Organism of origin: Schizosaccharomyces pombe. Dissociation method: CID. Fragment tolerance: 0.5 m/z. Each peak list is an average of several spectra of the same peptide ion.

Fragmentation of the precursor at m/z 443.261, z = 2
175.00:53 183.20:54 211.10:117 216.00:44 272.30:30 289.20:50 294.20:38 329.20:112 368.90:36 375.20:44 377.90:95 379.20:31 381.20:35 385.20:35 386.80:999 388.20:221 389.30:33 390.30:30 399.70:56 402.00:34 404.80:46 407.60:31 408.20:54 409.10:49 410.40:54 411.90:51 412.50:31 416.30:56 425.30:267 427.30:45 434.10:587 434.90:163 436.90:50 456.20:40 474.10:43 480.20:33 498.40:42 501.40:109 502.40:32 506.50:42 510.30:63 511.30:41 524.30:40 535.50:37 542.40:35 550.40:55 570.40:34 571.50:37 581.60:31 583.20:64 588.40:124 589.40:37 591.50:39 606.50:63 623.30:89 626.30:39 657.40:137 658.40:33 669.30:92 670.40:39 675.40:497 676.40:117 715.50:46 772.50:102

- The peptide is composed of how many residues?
  8 residues long.

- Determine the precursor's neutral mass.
  884.507 Da, from (m/z − 1.00728) × 2.

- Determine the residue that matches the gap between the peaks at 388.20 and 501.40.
  The gap equals 113.20 and corresponds to leucine or isoleucine (L/I), which has a residue mass of 113.08.

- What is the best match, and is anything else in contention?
  LPSSLVNR (confidence 99%)

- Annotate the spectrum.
  a2 at 183.20, b2 at 211.10, y2 at 289.20, y6-H2O^2 at 329.20, y7-H2O^2 at 377.90, b4 at 385.20, y7^2 at 386.80, y3 at 388.20, y3+i at 389.30, precursor-H2O^2 at 434.10, b5 at 498.40, y4 at 501.40, y4+i at 502.40, y5-H2O at 570.40, y5 at 588.40, y5+i at 589.40, y6-H2O at 657.40, y6 at 675.40, y6+i at 676.40, y7 at 772.50

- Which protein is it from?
  Vacuolar protein sorting-associated protein 33 (vps33, Q9P7V6), residues 250 to 257.

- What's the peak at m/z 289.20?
  The peak at m/z 289.20 comes from y2, that is, the last 2 residues (NR), charge 1+.